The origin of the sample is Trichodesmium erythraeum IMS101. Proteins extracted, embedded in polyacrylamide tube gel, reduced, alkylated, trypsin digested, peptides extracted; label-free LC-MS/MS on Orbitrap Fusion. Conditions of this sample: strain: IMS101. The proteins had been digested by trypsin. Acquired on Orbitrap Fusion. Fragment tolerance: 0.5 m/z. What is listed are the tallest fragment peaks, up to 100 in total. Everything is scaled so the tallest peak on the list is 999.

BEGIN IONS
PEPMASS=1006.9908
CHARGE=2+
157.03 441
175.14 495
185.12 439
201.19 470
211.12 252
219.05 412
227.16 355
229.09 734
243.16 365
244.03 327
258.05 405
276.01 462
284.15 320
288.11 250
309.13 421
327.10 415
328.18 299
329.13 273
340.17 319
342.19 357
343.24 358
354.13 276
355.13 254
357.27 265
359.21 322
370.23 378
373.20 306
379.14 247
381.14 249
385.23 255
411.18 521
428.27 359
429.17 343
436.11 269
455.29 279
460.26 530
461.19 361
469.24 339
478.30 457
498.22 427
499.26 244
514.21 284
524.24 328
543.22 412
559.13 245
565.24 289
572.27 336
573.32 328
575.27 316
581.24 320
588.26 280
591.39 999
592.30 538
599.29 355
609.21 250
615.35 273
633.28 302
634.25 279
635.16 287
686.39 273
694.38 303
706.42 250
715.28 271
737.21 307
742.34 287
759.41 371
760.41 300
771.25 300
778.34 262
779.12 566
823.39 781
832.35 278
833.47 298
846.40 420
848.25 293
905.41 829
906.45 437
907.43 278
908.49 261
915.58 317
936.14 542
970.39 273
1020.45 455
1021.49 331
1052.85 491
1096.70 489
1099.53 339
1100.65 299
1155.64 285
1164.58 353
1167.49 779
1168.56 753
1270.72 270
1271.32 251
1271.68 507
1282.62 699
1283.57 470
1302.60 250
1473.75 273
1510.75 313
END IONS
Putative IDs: {"VFQENLDFDGAADLGFVR": "secure"}
Mods: none
Precursor mass error: +1.5 ppm
Intensity explained: 20%
Backbone bonds with an ion: 8 of 17
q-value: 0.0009
Protein: Twitching motility protein (Tery_4672, Q10VT4)
Protein positions: 140-157
Protein's organism: Trichodesmium erythraeum
Stretches of unproven order: V1-L6, G10-A12, G15-V17
Ions assigned: 175.14 = y1, 478.30 = y4, 591.39 = y5, 706.42 = y6, 905.41 = y9, 1020.45 = y10, 1167.49 = y11, 1282.62 = y12, 846.40 = b7, 460.26 = y4-H2O, 357.27 = b3-H2O, 906.45 = y9 13C, 1021.49 = y10 13C, 1283.57 = y12 13C